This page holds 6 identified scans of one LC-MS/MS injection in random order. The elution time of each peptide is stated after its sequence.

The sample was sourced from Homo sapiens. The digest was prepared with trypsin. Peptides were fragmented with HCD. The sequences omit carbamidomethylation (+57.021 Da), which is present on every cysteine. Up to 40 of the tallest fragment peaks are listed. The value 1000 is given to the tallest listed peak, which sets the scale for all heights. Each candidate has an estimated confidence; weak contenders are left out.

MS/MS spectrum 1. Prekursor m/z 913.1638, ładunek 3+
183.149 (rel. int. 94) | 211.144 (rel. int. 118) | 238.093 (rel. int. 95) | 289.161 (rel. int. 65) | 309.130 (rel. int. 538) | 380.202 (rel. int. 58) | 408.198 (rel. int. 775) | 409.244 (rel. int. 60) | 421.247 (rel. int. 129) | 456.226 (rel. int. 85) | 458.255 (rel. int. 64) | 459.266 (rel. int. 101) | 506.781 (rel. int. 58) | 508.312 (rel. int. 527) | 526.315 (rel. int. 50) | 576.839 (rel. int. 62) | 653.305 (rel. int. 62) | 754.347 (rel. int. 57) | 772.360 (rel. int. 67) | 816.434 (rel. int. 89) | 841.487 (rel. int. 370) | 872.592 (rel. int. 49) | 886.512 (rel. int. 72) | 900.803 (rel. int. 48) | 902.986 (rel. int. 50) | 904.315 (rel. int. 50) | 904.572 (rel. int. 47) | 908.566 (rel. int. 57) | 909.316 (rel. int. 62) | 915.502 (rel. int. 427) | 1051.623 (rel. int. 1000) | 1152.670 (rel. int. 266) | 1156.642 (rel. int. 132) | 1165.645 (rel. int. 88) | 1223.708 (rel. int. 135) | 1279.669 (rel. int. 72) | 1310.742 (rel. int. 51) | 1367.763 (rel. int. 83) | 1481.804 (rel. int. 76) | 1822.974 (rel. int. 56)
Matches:
- (+43.01)-GHAVPPTLVPLMNGSATPLPTALGLGGR (99%)
Peak annotations: 183.149 [PL-CO internal], 211.144 [PL internal], 238.093 [b2], 289.161 [y3], 309.130 [b3], 380.202 [a4], 408.198 [b4], 409.244 [PPTL internal], 421.247 [y9 2+], 456.226 [PLMN internal], 458.255 [b9 2+], 459.266 [y5], 506.781 [b10 2+], 508.312 [PPTLV internal], 526.315 [y11 2+], 576.839 [y12 2+], 816.434 [b8], 841.487 [y9], 902.986 [y19-H2O 2+], 915.502 [b9], 1051.623 [y11], 1152.670 [y12], 1156.642 [y24-H2O 2+], 1165.645 [y24 2+], 1223.708 [y13], 1310.742 [y14], 1367.763 [y15], 1481.804 [y16], 1822.974 [y19]
tR = 76.9 min

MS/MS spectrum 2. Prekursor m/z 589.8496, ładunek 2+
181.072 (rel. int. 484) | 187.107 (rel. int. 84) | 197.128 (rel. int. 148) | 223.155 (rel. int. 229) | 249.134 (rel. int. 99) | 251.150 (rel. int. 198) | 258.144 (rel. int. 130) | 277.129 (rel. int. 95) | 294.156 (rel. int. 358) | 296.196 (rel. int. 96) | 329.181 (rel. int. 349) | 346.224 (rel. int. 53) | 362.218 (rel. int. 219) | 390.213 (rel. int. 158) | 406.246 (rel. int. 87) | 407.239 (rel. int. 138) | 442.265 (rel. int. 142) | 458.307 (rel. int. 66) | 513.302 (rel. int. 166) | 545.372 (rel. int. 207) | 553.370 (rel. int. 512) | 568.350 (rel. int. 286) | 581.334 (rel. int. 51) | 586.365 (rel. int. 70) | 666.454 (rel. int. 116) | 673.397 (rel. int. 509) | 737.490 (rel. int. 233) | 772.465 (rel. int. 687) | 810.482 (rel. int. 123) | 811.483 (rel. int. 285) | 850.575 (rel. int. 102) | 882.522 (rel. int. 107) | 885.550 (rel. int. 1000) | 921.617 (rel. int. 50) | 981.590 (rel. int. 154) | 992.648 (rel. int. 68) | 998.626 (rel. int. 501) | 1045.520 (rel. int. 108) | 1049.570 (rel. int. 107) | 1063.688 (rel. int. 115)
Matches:
- (+43.01)-HILVSQGLIR (90%)
Peak annotations: 181.072 [b1], 187.107 [VS internal], 294.156 [b2], 407.239 [b3], 458.307 [y4], 581.334 [p-NH3 2+], 586.365 [y5], 673.397 [y6], 772.465 [y7], 885.550 [y8], 998.626 [y9]
tR = 46.3 min

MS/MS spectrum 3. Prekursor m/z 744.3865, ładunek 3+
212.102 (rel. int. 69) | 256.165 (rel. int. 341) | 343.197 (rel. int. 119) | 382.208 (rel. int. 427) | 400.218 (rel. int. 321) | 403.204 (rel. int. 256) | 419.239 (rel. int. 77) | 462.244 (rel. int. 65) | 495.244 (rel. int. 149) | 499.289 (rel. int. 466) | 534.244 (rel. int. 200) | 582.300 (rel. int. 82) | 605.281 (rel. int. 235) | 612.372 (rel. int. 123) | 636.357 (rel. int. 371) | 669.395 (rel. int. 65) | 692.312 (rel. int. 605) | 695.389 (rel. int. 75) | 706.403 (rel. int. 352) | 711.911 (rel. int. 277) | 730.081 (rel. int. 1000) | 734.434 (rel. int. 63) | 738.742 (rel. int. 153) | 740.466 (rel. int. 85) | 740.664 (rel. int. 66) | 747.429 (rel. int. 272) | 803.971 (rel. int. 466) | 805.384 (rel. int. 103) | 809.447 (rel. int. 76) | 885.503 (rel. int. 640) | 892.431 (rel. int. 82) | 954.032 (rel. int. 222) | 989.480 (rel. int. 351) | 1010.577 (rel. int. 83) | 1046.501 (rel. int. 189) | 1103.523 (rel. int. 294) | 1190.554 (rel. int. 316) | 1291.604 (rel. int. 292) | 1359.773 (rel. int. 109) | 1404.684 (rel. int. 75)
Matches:
- (+43.01)-LVSGVLGSALTSGGPSLSAMGNGR (99%)
Peak annotations: 212.102 [GGP internal], 256.165 [b2], 343.197 [b3], 382.208 [b4-H2O], 400.218 [b4], 403.204 [y4], 495.244 [y10 2+], 499.289 [b5], 534.244 [y5], 605.281 [y6], 612.372 [b6], 669.395 [b7], 692.312 [y7], 809.447 [b9-H2O], 892.431 [y9], 989.480 [y10], 1046.501 [y11], 1103.523 [y12], 1190.554 [y13], 1291.604 [y14], 1404.684 [y15]
tR = 83.2 min

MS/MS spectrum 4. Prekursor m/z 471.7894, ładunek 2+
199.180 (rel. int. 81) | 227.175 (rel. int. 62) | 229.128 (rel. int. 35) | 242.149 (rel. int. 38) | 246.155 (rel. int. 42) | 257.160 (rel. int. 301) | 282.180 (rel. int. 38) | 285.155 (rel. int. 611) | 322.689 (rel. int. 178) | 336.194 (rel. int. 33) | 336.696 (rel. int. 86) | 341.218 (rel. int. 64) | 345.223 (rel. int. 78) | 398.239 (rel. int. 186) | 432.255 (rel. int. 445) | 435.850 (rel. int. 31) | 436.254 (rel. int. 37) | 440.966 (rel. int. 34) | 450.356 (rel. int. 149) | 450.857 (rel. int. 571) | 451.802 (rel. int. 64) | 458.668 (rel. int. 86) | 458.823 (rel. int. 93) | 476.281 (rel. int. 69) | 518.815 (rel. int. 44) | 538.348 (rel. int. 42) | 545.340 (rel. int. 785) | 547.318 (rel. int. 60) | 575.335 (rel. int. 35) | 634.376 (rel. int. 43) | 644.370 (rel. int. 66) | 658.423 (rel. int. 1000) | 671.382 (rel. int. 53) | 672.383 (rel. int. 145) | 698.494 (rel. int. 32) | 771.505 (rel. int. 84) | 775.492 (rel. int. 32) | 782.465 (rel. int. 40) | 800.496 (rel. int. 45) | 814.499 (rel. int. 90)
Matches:
- (+43.01)-GAILLSVAR (99%)
Peak annotations: 199.180 [IL-CO internal], 227.175 [IL internal], 229.128 [y2-NH3], 246.155 [y2], 257.160 [a3], 285.155 [b3], 345.223 [y3], 398.239 [b4], 432.255 [y4], 545.340 [y5], 658.423 [y6], 771.505 [y7]
tR = 61.8 min

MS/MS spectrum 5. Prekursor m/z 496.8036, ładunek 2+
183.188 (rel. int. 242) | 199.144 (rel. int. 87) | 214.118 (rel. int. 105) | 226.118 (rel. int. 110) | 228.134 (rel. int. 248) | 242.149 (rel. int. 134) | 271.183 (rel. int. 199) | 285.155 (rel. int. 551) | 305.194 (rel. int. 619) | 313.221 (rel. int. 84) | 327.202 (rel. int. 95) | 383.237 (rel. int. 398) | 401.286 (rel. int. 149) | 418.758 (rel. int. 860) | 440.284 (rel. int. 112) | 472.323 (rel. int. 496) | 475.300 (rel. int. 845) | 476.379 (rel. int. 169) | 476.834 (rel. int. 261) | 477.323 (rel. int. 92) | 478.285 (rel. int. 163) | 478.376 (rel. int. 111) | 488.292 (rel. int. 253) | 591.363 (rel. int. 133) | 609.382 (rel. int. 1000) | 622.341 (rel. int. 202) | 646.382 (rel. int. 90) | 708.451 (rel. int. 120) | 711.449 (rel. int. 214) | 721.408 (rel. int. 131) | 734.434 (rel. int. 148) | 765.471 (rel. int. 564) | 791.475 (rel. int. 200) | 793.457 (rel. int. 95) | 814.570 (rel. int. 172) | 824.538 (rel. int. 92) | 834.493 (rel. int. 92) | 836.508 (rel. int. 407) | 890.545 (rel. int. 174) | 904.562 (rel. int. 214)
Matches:
- (+43.01)-LAGVHALLR (99%)
Peak annotations: 228.134 [b2], 285.155 [b3], 305.194 [y5 2+], 383.237 [y7 2+], 401.286 [y3], 418.758 [y8 2+], 472.323 [y4], 488.292 [p-NH3 2+], 609.382 [y5], 708.451 [y6], 765.471 [y7], 836.508 [y8]
tR = 54.3 min

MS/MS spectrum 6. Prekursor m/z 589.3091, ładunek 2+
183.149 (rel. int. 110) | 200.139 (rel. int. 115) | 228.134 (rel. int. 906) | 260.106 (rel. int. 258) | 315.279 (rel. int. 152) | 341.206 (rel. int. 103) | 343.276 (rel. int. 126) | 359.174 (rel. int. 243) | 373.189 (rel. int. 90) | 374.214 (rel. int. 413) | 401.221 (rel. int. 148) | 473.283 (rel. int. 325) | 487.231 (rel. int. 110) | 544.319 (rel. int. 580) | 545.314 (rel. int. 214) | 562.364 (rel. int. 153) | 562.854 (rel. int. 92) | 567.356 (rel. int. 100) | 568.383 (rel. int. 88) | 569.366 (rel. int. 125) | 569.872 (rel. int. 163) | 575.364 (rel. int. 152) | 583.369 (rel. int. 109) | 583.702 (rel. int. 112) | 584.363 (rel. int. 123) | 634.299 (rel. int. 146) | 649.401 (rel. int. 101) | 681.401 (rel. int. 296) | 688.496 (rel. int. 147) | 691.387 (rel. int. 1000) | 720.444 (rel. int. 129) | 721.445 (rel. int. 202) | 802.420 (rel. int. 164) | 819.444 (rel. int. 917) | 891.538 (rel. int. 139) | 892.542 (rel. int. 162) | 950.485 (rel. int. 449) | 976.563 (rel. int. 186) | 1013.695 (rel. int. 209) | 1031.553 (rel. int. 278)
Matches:
- (+43.01)-ALMQFAVAQR (99%)
Peak annotations: 200.139 [a2], 228.134 [b2], 260.106 [MQ internal], 359.174 [b3], 373.189 [LMQ internal], 374.214 [y3], 473.283 [y4], 487.231 [b4], 544.319 [y5], 634.299 [b5], 691.387 [y6], 802.420 [y7-NH3], 819.444 [y7], 950.485 [y8]
tR = 68.1 min